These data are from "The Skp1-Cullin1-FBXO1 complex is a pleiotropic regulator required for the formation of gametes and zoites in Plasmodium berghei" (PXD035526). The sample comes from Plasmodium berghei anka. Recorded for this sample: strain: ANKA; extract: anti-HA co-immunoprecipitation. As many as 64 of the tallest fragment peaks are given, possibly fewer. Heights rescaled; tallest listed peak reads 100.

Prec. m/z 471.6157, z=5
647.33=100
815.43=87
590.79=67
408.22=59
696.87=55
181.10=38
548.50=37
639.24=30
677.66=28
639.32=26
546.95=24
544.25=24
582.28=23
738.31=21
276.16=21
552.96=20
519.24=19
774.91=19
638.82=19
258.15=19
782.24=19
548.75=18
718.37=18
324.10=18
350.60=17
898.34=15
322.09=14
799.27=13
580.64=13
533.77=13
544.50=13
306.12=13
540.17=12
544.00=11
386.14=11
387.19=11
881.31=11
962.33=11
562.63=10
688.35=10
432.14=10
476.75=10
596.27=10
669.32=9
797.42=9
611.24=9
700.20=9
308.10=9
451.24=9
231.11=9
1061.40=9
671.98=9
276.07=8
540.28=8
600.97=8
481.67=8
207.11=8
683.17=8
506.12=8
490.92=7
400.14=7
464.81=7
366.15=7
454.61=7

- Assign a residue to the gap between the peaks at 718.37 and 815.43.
  The step is 97.06; proline (P) has residue mass 97.05 and matches it.

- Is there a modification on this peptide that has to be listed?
  Yes. Mods: carbamidomethylation on C2.

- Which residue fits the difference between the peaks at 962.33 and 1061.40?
  A residue mass of 99.07, that of valine (V), matches the observed gap of 99.07.

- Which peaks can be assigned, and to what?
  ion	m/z
y(2)-18	258.15
internal C[+57.0215]D	276.07
y(2)	276.16
b(2)	324.10
internal NNH	366.15
y(3)-18	387.19
y(7)^2	408.22
b(7)^2	432.14
y(8)^2	476.75
b(8)^2	481.67
internal C[+57.0215]DDD	506.12
y(4)	519.24
y(9)^2	533.77
internal PAKNE	540.28
y(15)^3	562.63
y(10)-17^2	582.28
y(10)^2	590.79
y(16)^3	600.97
y(11)-17^2	638.82
y(17)^3	639.32
y(5)	647.33
internal PAKNEE	669.32
y(18)^3	677.66
y(12)-17^2	688.35
y(12)^2	696.87
y(6)	718.37
y(14)^2	774.91
y(7)-18	797.42
y(7)	815.43
b(8)	962.33
b(9)	1061.40

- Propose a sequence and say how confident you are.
  1) YC[+57.0215]DDDHGVVLNNHPAKNEEK	0.99

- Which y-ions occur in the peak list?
  y2, y4, y5, y6, y7, y8, y9, y10, y12, y14, y15, y16, y17 and y18.

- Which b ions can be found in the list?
  b2, b7, b8 and b9.

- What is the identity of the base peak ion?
  Ion y(5) is the peak at m/z 647.33: the last 5 residues (KNEEK), charge 1+.